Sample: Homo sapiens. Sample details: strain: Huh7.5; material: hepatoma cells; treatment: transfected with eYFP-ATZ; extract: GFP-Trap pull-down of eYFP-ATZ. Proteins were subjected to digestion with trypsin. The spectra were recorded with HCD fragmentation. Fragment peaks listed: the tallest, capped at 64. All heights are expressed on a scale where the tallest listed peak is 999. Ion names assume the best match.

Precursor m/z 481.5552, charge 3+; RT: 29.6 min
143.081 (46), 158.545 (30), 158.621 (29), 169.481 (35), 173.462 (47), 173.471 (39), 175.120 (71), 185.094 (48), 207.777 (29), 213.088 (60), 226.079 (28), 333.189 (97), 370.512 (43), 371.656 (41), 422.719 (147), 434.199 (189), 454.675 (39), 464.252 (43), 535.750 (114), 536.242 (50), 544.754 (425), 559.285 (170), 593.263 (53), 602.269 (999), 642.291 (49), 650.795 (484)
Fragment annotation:
mz,ion
175.120,y1
333.189,y3
559.285,y5
422.719,y7++
544.754,y9++
602.269,y10++
650.795,y11++
434.199,y11+++
143.081,b2
535.750,y9-H2O++
536.242,y9-NH3++
593.263,y10-H2O++
185.094,internal PD-CO
213.088,internal PD
Peptide matches: {"AAPDEDREPESAR": "very high"}
Chemical formula: C57H91N19O25 | Matched intensity: 87% | Protein match: AT-rich interactive domain-containing protein 3A (ARID3A, Q99856) | Location: 41-53 | Observed mass: 1441.644 Da